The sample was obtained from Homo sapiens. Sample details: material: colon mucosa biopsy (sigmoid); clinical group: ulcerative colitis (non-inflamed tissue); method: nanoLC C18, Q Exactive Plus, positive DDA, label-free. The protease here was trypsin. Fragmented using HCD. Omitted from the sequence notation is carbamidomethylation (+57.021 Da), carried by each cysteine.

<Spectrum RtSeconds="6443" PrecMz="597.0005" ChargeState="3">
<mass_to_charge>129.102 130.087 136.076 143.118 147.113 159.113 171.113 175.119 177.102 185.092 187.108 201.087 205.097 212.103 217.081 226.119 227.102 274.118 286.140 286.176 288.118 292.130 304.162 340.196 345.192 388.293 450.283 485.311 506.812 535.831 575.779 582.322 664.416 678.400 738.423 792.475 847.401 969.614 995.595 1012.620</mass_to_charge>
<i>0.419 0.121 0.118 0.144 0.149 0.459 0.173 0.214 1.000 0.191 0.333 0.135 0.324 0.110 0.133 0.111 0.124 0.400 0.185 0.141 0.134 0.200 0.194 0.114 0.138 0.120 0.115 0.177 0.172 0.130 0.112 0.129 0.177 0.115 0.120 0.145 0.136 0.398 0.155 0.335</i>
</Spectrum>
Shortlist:
1) GFSVVADTPELQ[+0.9840]RIKK: 0.90
Modified residues: deamidation on Q12; Calculated mass: 1787.9781 Da; Organism: Homo sapiens; Precursor neutral mass: 1787.980 Da
Peak assignments: a2 at 177.102; y1-H2O at 129.102; b3-H2O at 274.118; y8 at 1012.620; b2 at 205.097; b3 at 292.130; internal VAD at 286.140; y8(2+) at 506.812; y8-NH3 at 995.595; y1 at 147.113; internal SVV at 286.176; internal ADT at 288.118; y1-NH3 at 130.087; y3 at 388.293